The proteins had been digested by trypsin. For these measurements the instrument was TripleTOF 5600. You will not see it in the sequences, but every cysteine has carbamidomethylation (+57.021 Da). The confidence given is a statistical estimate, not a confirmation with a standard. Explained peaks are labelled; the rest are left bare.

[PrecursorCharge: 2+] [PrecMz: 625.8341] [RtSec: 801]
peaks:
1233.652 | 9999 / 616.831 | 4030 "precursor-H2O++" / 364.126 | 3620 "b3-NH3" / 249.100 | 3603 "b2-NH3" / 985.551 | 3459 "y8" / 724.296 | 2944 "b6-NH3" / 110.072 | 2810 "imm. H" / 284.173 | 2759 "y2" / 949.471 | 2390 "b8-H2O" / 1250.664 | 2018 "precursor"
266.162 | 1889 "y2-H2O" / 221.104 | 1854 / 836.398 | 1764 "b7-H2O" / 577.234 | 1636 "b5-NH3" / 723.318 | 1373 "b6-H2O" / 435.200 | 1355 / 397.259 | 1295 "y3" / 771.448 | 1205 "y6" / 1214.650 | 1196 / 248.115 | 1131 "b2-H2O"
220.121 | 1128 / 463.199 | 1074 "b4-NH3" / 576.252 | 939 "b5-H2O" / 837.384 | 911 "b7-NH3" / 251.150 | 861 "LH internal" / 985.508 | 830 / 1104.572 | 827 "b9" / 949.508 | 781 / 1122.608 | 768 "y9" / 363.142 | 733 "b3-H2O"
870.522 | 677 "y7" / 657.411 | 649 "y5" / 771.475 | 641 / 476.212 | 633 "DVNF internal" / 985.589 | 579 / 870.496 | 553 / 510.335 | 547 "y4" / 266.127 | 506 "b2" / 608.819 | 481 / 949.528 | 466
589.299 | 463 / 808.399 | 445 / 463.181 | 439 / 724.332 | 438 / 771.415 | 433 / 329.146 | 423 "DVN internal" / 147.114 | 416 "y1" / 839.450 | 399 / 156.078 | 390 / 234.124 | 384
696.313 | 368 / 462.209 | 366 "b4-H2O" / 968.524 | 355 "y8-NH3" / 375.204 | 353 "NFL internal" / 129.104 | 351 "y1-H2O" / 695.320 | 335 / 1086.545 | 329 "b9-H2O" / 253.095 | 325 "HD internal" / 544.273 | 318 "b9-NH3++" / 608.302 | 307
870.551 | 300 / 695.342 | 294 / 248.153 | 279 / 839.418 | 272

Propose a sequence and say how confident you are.
QHDVNFLLHK
Probability: 99%

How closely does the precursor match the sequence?
The error is -2.5 ppm relative to the theoretical m/z of 625.8357.

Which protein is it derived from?
Hemocyanin subunit L2 (C7M84_018733, A0A423SGU8), residues 342 to 351 (not unique: other genes encoding it, 21).